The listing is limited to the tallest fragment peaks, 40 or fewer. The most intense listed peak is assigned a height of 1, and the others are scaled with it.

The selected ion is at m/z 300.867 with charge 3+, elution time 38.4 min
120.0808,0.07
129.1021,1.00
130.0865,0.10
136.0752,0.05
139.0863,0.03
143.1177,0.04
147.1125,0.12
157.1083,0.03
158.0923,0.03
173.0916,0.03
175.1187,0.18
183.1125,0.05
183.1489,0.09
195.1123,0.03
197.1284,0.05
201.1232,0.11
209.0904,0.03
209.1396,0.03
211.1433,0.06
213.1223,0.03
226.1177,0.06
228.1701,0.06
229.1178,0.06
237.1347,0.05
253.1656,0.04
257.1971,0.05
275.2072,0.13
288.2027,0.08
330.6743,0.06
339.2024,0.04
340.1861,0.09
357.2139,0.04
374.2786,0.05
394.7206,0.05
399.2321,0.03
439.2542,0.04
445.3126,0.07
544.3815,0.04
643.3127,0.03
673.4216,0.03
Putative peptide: KVEVAVKK - firm, 99%
Monoisotopic mass: 899.5804 Da | Matched intensity: 59% | Bond coverage: 6 of 7 | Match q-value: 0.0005 | Precursor neutral mass: 899.579 Da | Order not fixed by the main ion series: K1-V2
Peaks accounted for: 147.1125: y1, 275.2072: y2, 374.2786: y3, 445.3126: y4, 544.3815: y5, 673.4216: y6, 228.1701: b2, 357.2139: b3, 129.1021: y1-H2O, 130.0865: y1-NH3, 257.1971: y2-H2O, 211.1433: b2-NH3, 339.2024: b3-H2O, 340.1861: b3-NH3, 439.2542: b4-NH3

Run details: Digestion was done with trypsin. Setup: Q Exactive, HCD.